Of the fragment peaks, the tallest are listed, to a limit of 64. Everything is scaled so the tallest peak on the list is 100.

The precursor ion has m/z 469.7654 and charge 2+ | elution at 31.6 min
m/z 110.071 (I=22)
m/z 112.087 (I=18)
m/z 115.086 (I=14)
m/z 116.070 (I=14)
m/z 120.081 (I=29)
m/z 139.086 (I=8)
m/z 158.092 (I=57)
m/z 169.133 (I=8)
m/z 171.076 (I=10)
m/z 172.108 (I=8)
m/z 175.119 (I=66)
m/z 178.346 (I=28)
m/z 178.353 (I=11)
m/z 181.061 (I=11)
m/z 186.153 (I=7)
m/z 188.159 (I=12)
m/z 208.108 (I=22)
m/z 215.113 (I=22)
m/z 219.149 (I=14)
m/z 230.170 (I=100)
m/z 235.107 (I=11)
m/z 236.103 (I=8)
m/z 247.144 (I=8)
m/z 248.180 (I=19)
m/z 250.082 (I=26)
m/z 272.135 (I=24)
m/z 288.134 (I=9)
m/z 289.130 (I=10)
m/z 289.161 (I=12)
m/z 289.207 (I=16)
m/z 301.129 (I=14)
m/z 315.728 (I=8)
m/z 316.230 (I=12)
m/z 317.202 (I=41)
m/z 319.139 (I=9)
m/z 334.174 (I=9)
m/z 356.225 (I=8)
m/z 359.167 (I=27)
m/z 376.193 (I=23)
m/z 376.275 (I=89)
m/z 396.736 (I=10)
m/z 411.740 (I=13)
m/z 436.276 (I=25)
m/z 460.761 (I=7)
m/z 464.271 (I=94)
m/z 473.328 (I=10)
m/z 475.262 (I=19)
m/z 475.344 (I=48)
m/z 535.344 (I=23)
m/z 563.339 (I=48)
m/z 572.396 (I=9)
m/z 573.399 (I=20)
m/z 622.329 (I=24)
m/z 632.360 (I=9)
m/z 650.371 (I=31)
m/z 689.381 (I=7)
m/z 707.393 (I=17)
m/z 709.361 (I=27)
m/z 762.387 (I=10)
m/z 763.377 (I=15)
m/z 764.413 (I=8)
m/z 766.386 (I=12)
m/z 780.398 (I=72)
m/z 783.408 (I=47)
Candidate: [TMT6plex]-SFVSGGR 99%
Elemental formula: C38[13C]4H68N11[15N]O12
Theoretical neutral mass: 937.5184 Da
Precursor error: -2.3 ppm
Intensity explained: 53%
Bond coverage: 6 of 6
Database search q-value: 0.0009
Stretches of unproven order: none
Peak annotations:
m/z 230.17: cleaved tag
m/z 464.27: b2
m/z 175.12: y1
m/z 158.09: y1-NH3
m/z 563.34: b3
m/z 317.20: b1
m/z 650.37: b4
m/z 120.08: imm(F)
m/z 359.17: y4-NH3
m/z 436.28: a2
m/z 272.14: y3-NH3
m/z 622.33: y6
m/z 535.34: a3
m/z 376.19: y4
m/z 215.11: y2-NH3
m/z 475.26: y5
m/z 112.09: imm(R-NH3)
m/z 707.39: b5
m/z 289.21: a1
m/z 219.15: FV-CO internal
m/z 289.16: y3
m/z 334.17: FVS internal
m/z 632.36: b4-H2O
m/z 764.41: b6
m/z 247.14: FV internal
m/z 460.76: p-H2O(2+)
m/z 689.38: b5-H2O

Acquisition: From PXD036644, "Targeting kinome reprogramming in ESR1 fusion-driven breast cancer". Organisms in this study: Homo sapiens and Mus musculus. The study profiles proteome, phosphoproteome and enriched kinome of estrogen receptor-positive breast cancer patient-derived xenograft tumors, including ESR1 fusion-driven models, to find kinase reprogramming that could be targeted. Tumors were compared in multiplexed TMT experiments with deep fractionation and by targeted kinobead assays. Sample conditions: material: patient-derived xenograft tumor; clinical group: ER-positive breast cancer; fraction: 04. Digestion: trypsin. Spectra from LTQ Orbitrap, fragmentation method HCD.